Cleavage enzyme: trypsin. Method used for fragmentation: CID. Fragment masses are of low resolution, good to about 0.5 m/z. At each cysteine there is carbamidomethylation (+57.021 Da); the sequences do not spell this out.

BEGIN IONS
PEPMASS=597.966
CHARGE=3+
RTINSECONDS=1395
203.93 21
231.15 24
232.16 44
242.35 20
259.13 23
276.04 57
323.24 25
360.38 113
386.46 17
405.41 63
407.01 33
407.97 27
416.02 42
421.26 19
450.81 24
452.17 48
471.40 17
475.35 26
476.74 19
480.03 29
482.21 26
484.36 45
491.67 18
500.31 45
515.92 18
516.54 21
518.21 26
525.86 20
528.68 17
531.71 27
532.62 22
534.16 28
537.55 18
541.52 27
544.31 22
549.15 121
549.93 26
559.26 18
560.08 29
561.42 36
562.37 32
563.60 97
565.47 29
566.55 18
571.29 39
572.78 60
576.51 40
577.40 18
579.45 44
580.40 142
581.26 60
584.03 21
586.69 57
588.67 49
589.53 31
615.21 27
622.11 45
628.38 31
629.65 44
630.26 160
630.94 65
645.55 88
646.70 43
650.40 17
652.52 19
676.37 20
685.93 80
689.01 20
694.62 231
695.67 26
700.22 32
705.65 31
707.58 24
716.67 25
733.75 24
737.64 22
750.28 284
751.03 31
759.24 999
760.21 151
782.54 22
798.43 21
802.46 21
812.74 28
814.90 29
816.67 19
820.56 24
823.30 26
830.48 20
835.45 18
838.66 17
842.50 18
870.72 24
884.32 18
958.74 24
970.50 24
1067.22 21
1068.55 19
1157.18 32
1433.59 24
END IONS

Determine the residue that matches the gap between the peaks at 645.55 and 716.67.
Spacing 71.12 -> alanine (A), residue mass 71.04.

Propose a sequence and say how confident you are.
FKEEGGWGANAGLDKGR
Confidence: firm, 99%
Next best: none

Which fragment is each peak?
232.16: y2; 360.38: y3; 405.41: b3; 416.02: y8++; 475.35: y4; 480.03: y10++; 549.15: y16+++; 563.60: a5 or y11-H2O++; 630.26: y13++; 645.55: y6; 646.70: y6 13C; 694.62: y14++; 716.67: y7; 750.28: y15-H2O++; 759.24: y15++; 958.74: y10

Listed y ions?
y2, y3, y4, y6, y7, y8, y10, y13, y14, y15 and y16.

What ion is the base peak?
The peak at m/z 759.24 is y15++: the last 15 residues (EEGGWGANAGLDKGR), charge 2+.